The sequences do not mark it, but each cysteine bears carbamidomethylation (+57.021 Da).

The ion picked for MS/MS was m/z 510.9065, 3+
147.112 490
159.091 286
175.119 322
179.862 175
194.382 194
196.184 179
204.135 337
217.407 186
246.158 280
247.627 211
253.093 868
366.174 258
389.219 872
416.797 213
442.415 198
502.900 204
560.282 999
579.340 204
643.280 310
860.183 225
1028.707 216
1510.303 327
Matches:
* DHIYNM[+15.9949]FNYLGK (0.90)
PTMs: oxidation on M6
Mass error: +0.2 ppm
Share of listed intensity explained: 30%
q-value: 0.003
Neutral mass: 1529.698 Da
Residues the ladder does not order: D1-H2, Y4-N5, M6-L10
Peak assignments: 147.11 y1 | 204.14 y2 | 253.09 b2 | 366.17 b3 | 643.28 b5

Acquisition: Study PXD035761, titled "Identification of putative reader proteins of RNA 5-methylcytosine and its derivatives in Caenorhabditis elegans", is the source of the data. The sample material stems from Caenorhabditis elegans. The sample: material: whole worm lysate, RNA bait pulldown; time: gravid adult; medium: NGM plates with E. coli HB101. Enzymatic digestion was performed using trypsin. The instrument used was Q Exactive. These are deconvoluted peaks, so an ion of higher charge, the precursor included, can appear at its 1+ m/z.